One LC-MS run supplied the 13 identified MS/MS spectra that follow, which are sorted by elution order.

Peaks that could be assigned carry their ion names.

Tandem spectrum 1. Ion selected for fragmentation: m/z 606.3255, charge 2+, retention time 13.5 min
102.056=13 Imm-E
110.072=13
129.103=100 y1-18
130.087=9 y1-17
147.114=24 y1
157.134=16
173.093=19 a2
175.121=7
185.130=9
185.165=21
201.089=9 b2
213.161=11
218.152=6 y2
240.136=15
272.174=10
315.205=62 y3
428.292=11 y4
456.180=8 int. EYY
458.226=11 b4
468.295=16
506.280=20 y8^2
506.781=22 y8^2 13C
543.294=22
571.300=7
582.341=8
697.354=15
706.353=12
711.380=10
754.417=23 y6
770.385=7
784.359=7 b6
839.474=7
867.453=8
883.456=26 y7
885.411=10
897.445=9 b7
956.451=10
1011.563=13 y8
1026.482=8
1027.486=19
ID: AEKEYYLPAK
Probability: 99%
Alternatives: none
PTMs: none
Theoretical neutral mass: 1210.6234 Da
Error: +10.8 ppm
Backbone bonds with an ion: 7 of 9
Protein match: DUF169 domain-containing protein (C3Y92_03800, A0A4P6HJ04)
Apparently also in the isolation window: IVIKQDDAEGEEQEKENPVPR (4+, m/z 606.56): 175.121: y1, 213.161: b2, 272.174: y2, 468.295: y4, 582.341: y5, 711.380: y6, 839.474: y7

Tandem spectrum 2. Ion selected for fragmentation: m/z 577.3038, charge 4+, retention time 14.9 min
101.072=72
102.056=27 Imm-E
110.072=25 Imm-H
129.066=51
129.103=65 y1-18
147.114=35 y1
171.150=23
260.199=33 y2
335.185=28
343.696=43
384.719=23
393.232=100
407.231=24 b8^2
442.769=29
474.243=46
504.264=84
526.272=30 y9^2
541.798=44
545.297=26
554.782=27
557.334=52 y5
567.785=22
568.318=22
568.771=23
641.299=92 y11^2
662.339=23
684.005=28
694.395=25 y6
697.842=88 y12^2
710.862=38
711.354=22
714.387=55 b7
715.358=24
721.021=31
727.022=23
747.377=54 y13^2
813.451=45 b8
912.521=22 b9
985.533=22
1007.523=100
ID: KGEKDGVVVIDDYGHHPAEIK
Probability: 90%
Alternatives: none
PTMs: none
Theoretical neutral mass: 2305.1703 Da
Error: +6.9 ppm
Backbone bonds with an ion: 9 of 20
Protein match: UDP-N-acetylmuramate--L-alanine ligase (murC, A0A4P6HQM8)

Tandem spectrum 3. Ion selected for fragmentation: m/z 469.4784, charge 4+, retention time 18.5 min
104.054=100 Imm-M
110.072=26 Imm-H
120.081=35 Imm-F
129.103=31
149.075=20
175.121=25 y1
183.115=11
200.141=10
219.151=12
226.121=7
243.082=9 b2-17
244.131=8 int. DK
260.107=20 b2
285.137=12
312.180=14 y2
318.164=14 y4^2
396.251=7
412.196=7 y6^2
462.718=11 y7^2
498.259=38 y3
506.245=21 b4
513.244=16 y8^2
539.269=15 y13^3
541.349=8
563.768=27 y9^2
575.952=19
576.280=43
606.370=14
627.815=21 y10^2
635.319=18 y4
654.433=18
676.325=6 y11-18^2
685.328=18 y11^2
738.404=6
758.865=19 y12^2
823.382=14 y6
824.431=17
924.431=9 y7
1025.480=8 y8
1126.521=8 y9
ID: MQVFDKTTTGMHWHR
Probability: 99%
Alternatives: none
PTMs: none
Theoretical neutral mass: 1873.8716 Da
Error: +6.9 ppm
Backbone bonds with an ion: 12 of 14
Protein match: Menaquinone biosynthesis decarboxylase (C3Y92_10255, A0A4P6HLL4)

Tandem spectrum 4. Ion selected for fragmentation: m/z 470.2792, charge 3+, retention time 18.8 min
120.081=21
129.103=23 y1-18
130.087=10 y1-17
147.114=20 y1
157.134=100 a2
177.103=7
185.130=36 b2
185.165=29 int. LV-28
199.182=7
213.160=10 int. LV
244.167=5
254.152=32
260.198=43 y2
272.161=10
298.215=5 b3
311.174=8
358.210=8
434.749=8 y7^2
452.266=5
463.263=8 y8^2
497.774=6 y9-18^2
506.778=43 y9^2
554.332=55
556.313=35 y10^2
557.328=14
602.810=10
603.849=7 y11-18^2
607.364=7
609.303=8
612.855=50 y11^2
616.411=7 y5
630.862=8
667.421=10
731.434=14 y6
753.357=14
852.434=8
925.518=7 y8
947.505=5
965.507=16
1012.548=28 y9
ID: AILVSGHDLKDLK
Probability: 99%
Alternatives: none
PTMs: none
Theoretical neutral mass: 1407.8086 Da
Error: +5.1 ppm
Backbone bonds with an ion: 9 of 12
Protein match: Hydroxylamine reductase (hcp, A0A4P6I3Q1)

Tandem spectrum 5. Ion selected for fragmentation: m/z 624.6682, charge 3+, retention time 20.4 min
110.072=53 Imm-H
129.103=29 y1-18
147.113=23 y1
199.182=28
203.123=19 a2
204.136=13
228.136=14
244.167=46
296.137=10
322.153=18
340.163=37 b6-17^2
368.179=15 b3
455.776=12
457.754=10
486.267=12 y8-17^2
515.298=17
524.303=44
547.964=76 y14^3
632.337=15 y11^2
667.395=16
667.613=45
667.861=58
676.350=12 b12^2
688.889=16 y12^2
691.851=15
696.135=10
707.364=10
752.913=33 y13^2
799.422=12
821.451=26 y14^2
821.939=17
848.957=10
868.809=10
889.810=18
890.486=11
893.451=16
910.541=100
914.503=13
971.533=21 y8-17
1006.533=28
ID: MVHQLSSTRDPVFNLK
Probability: 90%
Alternatives: none
PTMs: none
Theoretical neutral mass: 1870.9724 Da
Error: +5.6 ppm
Backbone bonds with an ion: 6 of 15
Protein match: Acyl-CoA dehydrogenase (C3Y92_01775, A0A4P6HGH3)

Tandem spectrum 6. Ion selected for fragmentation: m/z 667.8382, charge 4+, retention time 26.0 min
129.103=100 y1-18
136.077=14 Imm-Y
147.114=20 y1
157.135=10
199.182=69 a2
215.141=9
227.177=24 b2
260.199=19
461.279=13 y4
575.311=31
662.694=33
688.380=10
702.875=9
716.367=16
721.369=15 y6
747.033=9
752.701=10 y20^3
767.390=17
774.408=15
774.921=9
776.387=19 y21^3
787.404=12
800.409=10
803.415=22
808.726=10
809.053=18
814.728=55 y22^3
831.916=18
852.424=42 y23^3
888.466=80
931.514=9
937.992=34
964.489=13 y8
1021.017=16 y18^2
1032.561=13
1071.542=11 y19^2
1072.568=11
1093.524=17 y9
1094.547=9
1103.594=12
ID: ILDANTGEQKATGYIEDKMEINSK
Probability: 90%
Alternatives: none
PTMs: none
Theoretical neutral mass: 2667.3062 Da
Error: +6.6 ppm
Backbone bonds with an ion: 11 of 23
Protein match: Lipoprotein (C3Y92_02590, A0A4P6HIH3)

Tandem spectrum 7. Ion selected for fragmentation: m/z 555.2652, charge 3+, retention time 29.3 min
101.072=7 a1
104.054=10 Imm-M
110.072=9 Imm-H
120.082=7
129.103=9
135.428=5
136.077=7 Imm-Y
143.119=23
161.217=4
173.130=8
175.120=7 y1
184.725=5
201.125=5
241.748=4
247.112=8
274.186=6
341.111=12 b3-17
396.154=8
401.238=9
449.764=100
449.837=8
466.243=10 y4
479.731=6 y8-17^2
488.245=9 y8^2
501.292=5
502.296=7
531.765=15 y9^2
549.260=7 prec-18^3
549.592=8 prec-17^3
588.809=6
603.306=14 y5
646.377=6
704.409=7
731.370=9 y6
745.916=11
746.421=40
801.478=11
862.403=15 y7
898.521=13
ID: QNDMLSLMQHAGYR
Probability: 99%
Alternatives: none
PTMs: none
Theoretical neutral mass: 1662.7606 Da
Error: +7.9 ppm
Backbone bonds with an ion: 7 of 13
Protein match: histidine kinase (C3Y92_19160, A0A4P6HR74)

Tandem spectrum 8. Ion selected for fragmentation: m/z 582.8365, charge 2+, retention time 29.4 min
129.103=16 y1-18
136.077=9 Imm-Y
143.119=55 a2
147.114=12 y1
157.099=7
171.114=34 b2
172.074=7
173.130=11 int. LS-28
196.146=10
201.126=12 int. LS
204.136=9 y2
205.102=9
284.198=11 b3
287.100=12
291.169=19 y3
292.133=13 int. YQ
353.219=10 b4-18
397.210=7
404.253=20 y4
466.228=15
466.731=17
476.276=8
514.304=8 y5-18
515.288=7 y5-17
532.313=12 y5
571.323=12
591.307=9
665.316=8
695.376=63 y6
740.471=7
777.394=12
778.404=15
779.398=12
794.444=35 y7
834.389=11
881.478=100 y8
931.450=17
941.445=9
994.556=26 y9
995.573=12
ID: GLLSVYQLSGK
Probability: 99%
Alternatives: none
PTMs: none
Theoretical neutral mass: 1163.6550 Da
Error: +2.9 ppm
Backbone bonds with an ion: 9 of 10
Protein match: Tetratricopeptide repeat protein (C3Y92_16260, A0A4P6HR59)

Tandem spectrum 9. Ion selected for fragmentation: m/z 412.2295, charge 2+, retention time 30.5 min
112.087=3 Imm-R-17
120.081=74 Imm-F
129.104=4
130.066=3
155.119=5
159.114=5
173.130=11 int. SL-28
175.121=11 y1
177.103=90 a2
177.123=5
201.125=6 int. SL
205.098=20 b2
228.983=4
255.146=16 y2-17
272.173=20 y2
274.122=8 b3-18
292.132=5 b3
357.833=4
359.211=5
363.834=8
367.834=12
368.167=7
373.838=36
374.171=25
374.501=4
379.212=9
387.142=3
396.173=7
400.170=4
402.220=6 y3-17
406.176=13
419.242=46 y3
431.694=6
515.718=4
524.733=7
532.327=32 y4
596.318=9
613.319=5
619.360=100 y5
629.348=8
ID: GFSLFPR
Probability: 99%
Alternatives: none
PTMs: none
Theoretical neutral mass: 822.4388 Da
Error: +6.8 ppm
Backbone bonds with an ion: 5 of 6
Protein match: DUF47 domain-containing protein (C3Y92_16160, A0A4P6HR40)

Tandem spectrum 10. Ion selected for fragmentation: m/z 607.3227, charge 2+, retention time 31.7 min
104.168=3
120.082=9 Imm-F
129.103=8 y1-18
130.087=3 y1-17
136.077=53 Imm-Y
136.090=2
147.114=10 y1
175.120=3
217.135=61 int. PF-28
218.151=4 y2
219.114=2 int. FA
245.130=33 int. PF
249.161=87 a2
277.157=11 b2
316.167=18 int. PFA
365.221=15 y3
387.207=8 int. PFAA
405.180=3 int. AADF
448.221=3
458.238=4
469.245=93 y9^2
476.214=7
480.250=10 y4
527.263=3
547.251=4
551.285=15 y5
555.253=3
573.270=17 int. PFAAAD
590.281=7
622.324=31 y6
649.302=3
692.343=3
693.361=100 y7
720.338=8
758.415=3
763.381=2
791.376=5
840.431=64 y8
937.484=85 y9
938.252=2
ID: YIPFAAADFAK
Probability: 99%
Alternatives: none
PTMs: none
Theoretical neutral mass: 1212.6179 Da
Error: +10.7 ppm
Backbone bonds with an ion: 9 of 10
Protein match: Periplasmic chaperone PpiD (C3Y92_03140, A0A4P6HMG5)

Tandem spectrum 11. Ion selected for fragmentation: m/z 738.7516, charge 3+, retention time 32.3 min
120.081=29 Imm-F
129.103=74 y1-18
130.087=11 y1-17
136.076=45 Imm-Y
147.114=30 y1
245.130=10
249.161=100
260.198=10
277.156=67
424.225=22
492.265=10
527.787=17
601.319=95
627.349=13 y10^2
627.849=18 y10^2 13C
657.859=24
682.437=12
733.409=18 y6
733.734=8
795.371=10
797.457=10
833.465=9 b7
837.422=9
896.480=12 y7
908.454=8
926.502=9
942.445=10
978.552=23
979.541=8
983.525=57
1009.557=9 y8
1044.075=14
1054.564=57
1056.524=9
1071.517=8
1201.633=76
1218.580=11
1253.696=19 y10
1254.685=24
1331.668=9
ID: KMALELFKPFIYSKLEEK
Probability: 90%
Alternatives: none
PTMs: none
Theoretical neutral mass: 2213.2170 Da
Error: +7.2 ppm
Backbone bonds with an ion: 6 of 17
Protein match: DNA-directed RNA polymerase subunit beta' (rpoC, A0A4P6HIE3)

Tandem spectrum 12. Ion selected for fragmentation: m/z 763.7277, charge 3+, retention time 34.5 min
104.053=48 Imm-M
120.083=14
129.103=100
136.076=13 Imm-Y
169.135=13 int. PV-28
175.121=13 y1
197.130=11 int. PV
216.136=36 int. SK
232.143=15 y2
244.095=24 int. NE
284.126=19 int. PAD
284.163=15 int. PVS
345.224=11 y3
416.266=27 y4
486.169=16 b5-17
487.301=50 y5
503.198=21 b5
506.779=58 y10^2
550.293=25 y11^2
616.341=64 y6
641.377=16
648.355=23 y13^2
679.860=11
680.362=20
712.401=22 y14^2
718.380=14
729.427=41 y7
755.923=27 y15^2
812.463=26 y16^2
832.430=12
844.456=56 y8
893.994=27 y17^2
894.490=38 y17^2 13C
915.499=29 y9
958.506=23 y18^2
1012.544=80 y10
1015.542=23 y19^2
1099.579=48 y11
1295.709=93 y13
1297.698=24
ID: AGMNEYLSKPVSPADLEAALGR
Probability: 99%
Alternatives: none
PTMs: none
Theoretical neutral mass: 2288.1471 Da
Error: +6.2 ppm
Backbone bonds with an ion: 18 of 21
Protein match: Sensory/regulatory protein RpfC (C3Y92_11755, A0A4P6HRE3)

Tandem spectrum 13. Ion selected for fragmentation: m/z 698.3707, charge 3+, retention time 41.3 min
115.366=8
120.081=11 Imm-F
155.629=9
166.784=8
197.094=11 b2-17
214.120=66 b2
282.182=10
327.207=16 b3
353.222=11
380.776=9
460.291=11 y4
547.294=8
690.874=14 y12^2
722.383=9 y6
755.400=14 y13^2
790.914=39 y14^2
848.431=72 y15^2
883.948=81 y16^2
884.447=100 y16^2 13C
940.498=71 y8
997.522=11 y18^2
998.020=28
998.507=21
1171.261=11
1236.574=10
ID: VNLADAEAVRNAFFDITAR
Probability: 99%
Alternatives: none
PTMs: none
Theoretical neutral mass: 2092.0702 Da
Error: +9.6 ppm
Backbone bonds with an ion: 10 of 18
Protein match: Acyl-CoA synthetase (C3Y92_09500, A0A4P6HLJ4)

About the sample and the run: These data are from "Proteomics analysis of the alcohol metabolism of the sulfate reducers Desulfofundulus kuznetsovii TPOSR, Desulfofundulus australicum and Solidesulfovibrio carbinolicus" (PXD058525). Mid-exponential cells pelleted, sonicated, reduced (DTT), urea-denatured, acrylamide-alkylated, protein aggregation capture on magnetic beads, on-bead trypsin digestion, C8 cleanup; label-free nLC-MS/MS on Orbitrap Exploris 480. Experimental condition: material: cells; genotype: wild type; treatment: electron donor: ethanol; dose: 20 mM; medium: sulfate basal medium with cobalt and vitamin B12; time: mid-exponential phase. Proteins were proteolysed with trypsin. Spectra from Orbitrap Exploris 480, fragmentation method HCD.